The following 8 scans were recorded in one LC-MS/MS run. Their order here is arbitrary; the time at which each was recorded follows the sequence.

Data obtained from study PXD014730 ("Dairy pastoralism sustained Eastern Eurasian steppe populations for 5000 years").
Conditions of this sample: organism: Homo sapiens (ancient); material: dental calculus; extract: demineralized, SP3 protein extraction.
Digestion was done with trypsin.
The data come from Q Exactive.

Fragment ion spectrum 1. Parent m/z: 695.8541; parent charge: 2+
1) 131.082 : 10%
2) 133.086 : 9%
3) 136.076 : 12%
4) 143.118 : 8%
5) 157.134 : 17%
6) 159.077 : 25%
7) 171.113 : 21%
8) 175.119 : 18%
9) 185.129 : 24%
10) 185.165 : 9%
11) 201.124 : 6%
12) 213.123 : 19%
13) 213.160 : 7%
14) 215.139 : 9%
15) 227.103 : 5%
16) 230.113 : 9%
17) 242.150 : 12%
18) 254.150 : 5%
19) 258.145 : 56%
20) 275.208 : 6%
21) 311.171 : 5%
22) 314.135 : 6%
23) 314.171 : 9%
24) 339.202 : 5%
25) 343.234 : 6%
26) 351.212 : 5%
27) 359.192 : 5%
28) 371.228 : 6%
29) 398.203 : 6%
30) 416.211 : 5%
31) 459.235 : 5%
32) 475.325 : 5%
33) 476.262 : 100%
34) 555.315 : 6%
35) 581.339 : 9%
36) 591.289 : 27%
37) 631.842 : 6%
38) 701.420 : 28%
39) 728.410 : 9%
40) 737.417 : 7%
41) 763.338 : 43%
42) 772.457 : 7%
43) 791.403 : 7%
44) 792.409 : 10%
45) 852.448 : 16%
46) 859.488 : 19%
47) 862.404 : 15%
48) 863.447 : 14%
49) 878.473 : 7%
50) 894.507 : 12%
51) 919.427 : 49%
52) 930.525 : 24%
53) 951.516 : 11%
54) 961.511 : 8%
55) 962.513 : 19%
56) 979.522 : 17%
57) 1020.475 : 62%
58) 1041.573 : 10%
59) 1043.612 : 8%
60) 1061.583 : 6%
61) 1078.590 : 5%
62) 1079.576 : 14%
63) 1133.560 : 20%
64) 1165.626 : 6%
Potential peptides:
- SAVITGVGDDPFGR, 99%
Matched peaks: 131.082 a2+ | 143.118 internal AV-CO | 159.077 b2+ | 171.113 internal AV | 175.119 y1+ | 185.165 internal VI-CO | 213.160 internal VI | 215.139 internal IT | 258.145 b3+ | 343.234 a4+ | 371.228 b4+ | 459.235 y4-NH3+ | 476.262 y4+ | 591.289 y5+ | 763.338 y7+ | 862.404 y8+ | 919.427 y9+ | 1020.475 y10+ | 1133.560 y11+
Elution time: 60.1 minutes

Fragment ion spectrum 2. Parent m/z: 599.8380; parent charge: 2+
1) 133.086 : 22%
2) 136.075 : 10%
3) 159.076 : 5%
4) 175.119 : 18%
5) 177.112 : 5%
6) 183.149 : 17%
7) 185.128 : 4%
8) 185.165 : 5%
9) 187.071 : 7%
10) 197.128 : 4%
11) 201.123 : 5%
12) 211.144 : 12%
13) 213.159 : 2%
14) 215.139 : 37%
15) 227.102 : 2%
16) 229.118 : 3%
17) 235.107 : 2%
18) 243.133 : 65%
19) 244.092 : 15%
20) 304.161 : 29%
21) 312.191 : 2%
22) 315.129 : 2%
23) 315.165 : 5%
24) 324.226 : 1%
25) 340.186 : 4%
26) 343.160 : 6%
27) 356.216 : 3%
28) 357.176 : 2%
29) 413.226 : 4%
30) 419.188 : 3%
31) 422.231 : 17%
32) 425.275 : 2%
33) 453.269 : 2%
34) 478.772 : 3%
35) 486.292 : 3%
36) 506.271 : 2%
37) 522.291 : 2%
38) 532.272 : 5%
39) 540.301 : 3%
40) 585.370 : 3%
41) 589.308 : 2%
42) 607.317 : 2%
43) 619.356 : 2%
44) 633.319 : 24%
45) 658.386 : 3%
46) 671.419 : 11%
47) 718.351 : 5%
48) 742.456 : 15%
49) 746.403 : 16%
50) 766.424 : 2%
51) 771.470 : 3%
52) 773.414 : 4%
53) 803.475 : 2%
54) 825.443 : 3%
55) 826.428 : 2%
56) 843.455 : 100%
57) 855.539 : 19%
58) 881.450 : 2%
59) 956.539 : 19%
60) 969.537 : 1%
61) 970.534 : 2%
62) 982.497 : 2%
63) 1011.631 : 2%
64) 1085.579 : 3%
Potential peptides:
- LELPLTLDER, 99%
Matched peaks: 175.119 y1+ | 183.149 internal LP-CO | 201.123 internal LD-CO | 211.144 internal LP | 215.139 a2+ | 229.118 internal LD | 243.133 b2+ | 304.161 y2+ | 312.191 internal PLT | 324.226 internal LPL | 340.186 internal ELP | 356.216 b3+ | 413.226 y7-H2O++ | 419.188 y3+ | 422.231 y7++ | 425.275 a4+ | 453.269 b4+ | 478.772 y8++ | 532.272 y4+ | 540.301 internal PLTLD | 633.319 y5+ | 746.403 y6+ | 825.443 y7-H2O+ | 826.428 y7-NH3+ | 843.455 y7+ | 956.539 y8+ | 1085.579 y9+
Elution time: 73.3 minutes

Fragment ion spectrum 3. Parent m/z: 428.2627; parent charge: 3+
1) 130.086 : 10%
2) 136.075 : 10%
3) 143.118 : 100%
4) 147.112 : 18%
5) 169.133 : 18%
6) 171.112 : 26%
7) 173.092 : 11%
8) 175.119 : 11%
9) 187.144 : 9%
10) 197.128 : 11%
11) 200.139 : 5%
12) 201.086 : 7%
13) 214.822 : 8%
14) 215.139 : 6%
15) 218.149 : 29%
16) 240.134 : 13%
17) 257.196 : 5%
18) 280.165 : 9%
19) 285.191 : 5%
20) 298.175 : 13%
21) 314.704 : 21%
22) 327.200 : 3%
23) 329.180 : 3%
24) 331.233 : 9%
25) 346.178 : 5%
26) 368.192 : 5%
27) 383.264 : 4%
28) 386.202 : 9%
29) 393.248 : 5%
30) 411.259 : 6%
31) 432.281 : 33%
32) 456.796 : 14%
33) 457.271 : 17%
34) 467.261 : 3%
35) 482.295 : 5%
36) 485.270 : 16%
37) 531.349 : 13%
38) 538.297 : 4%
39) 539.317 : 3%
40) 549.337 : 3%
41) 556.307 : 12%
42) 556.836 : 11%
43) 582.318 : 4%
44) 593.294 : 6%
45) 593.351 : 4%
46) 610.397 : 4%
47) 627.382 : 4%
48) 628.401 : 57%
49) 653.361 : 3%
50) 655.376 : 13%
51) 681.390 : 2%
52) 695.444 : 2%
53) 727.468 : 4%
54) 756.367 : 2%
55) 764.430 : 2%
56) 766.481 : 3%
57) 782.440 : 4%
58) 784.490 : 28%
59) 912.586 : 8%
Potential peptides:
- AVAEKGVPVTIAK, 99%
Matched peaks: 130.086 y1-NH3+ | 143.118 a2+ | 147.112 y1+ | 169.133 internal VP-CO | 171.112 b2+ | 173.092 internal AE-CO | 187.144 internal TI-CO | 197.128 internal VP | 200.139 y2-H2O+ | 201.086 internal AE | 215.139 internal TI | 218.149 y2+ | 280.165 internal PVT-H2O | 285.191 internal KGV | 298.175 internal PVT | 314.704 y6++ | 329.180 internal AEK | 331.233 y3+ | 386.202 internal AEKG | 411.259 internal PVTI | 432.281 y4+ | 456.796 y9++ | 482.295 internal PVTIA | 531.349 y5+ | 538.297 b6-H2O+ | 556.307 b6+ | 556.836 y11++ | 610.397 y6-H2O+ | 627.382 a7+ | 628.401 y6+ | 655.376 b7+ | 727.468 y7+ | 766.481 y8-H2O+ | 784.490 y8+ | 912.586 y9+
Elution time: 38.8 minutes

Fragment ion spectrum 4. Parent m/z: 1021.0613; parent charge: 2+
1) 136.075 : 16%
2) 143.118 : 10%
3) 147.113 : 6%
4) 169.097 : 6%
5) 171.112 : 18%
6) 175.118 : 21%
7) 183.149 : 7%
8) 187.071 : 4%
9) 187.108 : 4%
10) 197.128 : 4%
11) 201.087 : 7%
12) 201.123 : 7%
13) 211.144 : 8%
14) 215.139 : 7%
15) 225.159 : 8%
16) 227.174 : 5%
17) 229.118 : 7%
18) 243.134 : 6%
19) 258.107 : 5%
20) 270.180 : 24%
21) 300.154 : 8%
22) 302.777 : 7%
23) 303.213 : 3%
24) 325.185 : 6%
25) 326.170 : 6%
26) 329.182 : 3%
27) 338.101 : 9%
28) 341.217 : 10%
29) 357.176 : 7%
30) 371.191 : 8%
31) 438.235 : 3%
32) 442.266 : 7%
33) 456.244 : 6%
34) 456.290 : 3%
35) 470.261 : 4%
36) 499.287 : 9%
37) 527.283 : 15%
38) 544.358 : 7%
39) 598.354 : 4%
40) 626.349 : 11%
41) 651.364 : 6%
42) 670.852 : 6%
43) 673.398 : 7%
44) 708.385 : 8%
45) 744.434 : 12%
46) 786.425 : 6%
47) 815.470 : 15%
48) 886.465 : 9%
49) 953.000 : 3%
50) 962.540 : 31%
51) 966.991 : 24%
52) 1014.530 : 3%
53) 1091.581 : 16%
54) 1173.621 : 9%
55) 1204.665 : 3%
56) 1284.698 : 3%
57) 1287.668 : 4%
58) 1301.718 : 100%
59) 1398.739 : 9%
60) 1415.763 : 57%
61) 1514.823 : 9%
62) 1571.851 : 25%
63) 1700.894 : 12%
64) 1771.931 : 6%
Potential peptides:
- GLVAEGVNPLEFAAEQLRK, 99%
Matched peaks: 143.118 a2+ | 147.113 y1+ | 171.112 b2+ | 183.149 internal PL-CO | 187.071 internal EG | 201.087 internal AE | 211.144 internal PL | 215.139 internal LE-CO | 243.134 internal LE | 258.107 internal EQ | 270.180 b3+ | 300.154 internal VAE | 303.213 y2+ | 325.185 internal NPL | 341.217 b4+ | 357.176 internal VAEG | 371.191 internal EQL | 442.266 a5+ | 470.261 b5+ | 499.287 a6+ | 527.283 b6+ | 544.358 y4+ | 598.354 a7+ | 626.349 b7+ | 651.364 y11++ | 673.398 y5+ | 708.385 y12++ | 744.434 y6+ | 786.425 y14++ | 815.470 y7+ | 886.465 y16++ | 962.540 y8+ | 1091.581 y9+ | 1204.665 y10+ | 1284.698 y11-NH3+ | 1301.718 y11+ | 1398.739 y12-NH3+ | 1415.763 y12+ | 1514.823 y13+ | 1571.851 y14+ | 1700.894 y15+ | 1771.931 y16+
Elution time: 87.1 minutes

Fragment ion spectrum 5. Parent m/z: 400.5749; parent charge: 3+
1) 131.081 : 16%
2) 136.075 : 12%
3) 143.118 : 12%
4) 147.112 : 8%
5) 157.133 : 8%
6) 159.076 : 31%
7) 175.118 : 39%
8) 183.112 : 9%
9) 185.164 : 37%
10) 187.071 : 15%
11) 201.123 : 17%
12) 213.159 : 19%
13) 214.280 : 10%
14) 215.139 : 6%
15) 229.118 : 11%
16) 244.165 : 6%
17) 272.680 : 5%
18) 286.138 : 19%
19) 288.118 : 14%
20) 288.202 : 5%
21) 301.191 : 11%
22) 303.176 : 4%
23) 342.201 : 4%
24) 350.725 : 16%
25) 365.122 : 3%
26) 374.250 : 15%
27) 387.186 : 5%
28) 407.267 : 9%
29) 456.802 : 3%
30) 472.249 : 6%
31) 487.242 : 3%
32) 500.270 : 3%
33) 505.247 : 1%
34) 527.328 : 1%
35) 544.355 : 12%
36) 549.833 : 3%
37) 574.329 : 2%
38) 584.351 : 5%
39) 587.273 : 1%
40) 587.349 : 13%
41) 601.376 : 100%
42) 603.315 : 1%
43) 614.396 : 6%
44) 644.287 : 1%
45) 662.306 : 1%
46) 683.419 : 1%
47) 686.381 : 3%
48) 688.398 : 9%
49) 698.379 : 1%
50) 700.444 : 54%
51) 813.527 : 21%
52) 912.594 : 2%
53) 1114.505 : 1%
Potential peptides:
- TGEVLVGGIAKR, 99%
Matched peaks: 131.081 a2+ | 159.076 b2+ | 175.118 y1+ | 185.164 internal VL-CO | 187.071 internal GE | 201.123 internal EV-CO | 213.159 internal VL | 229.118 internal EV | 272.680 y5++ | 286.138 internal GEV | 288.118 b3+ | 301.191 y6++ | 342.201 internal EVL | 350.725 y7++ | 374.250 y3+ | 387.186 b4+ | 407.267 y8++ | 456.802 y9++ | 500.270 b5+ | 527.328 y5-NH3+ | 544.355 y5+ | 549.833 y11++ | 584.351 y6-NH3+ | 601.376 y6+ | 683.419 y7-NH3+ | 700.444 y7+ | 813.527 y8+ | 912.594 y9+
Elution time: 40.7 minutes

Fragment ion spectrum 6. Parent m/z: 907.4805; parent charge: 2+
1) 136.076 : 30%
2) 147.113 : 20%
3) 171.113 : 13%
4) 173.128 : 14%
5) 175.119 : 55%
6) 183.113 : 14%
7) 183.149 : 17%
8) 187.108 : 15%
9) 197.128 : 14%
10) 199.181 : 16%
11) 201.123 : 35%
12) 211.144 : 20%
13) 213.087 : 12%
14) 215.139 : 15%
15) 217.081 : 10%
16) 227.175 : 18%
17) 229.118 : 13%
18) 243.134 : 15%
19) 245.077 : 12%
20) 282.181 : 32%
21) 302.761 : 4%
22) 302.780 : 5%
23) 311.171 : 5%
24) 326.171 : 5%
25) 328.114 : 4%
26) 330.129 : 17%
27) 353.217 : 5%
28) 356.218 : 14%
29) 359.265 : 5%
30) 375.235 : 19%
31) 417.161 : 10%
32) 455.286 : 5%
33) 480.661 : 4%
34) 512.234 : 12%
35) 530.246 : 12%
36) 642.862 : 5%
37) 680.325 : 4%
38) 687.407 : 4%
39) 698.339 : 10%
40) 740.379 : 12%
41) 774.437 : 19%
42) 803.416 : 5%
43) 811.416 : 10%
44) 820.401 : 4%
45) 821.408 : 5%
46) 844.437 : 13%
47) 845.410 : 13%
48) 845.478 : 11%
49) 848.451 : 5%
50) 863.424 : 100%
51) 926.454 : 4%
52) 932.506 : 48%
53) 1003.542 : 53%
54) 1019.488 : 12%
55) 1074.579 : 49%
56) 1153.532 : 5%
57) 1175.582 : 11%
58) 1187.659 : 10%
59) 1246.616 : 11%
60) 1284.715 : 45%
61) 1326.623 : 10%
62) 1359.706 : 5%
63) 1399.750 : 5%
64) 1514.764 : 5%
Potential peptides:
- LSVDDPLAASASAQEIVK, 99%
Matched peaks: 147.113 y1+ | 173.128 a2+ | 183.113 b2-H2O+ | 183.149 internal PL-CO | 187.108 internal SV | 201.123 b2+ | 211.144 internal PL | 213.087 internal DP | 215.139 internal EI-CO | 243.134 internal EI | 282.181 b3-H2O+ | 326.171 internal DPL | 328.114 internal DDP | 330.129 internal VDD | 353.217 internal PLAA | 359.265 y3+ | 417.161 internal SVDD | 512.234 b5-H2O+ | 530.246 b5+ | 642.862 y13++ | 687.407 y6+ | 740.379 b7+ | 774.437 y7+ | 811.416 b8+ | 845.478 y8+ | 932.506 y9+ | 1003.542 y10+ | 1074.579 y11+ | 1187.659 y12+ | 1284.715 y13+ | 1399.750 y14+ | 1514.764 y15+
Elution time: 68.5 minutes

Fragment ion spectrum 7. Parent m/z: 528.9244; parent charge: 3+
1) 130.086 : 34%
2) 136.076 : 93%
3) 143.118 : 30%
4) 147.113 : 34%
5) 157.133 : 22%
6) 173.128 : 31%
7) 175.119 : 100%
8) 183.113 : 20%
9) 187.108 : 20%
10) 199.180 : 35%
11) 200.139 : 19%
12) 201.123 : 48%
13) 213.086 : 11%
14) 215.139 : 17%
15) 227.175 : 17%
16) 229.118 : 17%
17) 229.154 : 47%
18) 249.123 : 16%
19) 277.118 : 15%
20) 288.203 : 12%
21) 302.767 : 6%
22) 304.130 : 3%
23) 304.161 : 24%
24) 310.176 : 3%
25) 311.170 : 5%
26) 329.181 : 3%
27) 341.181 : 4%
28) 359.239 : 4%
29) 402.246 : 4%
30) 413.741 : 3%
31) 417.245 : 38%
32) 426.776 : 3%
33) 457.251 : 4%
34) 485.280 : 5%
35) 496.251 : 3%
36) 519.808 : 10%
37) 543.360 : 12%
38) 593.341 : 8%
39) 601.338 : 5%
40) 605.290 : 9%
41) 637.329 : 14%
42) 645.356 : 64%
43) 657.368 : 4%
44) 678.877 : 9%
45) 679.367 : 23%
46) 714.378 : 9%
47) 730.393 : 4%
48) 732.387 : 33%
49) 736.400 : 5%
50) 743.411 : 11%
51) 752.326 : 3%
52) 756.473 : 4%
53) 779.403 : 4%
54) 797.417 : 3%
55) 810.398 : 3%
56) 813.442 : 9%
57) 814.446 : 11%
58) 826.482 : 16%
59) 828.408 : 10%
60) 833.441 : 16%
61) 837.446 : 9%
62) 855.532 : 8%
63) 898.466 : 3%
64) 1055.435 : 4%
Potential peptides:
- AKFEEM(+15.99)TSDLLER, 95%
Matched peaks: 175.119 y1+ | 183.113 b2-NH3+ | 200.139 b2+ | 304.161 y2+ | 417.245 y3+ | 605.290 b5+ | 645.356 y5+ | 714.378 y6-H2O+ | 732.387 y6+ | 752.326 b6+ | 833.441 y7+ | 1055.435 b9+
Elution time: 46.9 minutes

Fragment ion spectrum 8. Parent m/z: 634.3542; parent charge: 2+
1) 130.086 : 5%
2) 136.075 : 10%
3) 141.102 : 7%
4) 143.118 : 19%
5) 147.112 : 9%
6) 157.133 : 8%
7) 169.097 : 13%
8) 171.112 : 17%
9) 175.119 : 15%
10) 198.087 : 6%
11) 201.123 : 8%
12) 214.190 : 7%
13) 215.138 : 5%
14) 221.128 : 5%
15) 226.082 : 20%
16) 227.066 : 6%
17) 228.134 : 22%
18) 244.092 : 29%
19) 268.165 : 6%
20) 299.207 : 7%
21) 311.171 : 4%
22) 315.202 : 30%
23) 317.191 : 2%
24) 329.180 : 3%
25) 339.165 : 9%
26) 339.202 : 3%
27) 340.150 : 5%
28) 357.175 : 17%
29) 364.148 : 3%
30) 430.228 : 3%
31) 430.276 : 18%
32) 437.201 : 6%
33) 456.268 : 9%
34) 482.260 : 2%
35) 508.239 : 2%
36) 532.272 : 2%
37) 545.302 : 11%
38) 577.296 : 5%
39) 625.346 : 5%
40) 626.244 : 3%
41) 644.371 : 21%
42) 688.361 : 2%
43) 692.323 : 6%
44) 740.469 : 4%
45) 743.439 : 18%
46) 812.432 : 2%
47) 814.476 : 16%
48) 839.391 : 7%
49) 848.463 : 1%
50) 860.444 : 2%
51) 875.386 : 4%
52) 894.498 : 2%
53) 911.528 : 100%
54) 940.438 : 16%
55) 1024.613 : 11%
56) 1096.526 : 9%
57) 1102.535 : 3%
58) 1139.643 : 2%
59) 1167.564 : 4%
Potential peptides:
- QDLPAVVDLAAR, 99%
Matched peaks: 141.102 internal PA-CO | 143.118 internal AV-CO | 169.097 internal PA | 171.112 internal AV | 175.119 y1+ | 226.082 b2-H2O+ | 227.066 b2-NH3+ | 244.092 b2+ | 268.165 internal PAV | 317.191 y3+ | 329.180 a3+ | 339.165 b3-H2O+ | 340.150 b3-NH3+ | 357.175 b3+ | 430.276 y4+ | 437.201 b4-NH3+ | 456.268 y9++ | 482.260 internal PAVVD | 508.239 b5-NH3+ | 545.302 y5+ | 625.346 precursor-H2O++ | 644.371 y6+ | 743.439 y7+ | 814.476 y8+ | 894.498 y9-NH3+ | 911.528 y9+ | 1024.613 y10+ | 1139.643 y11+
Elution time: 66.7 minutes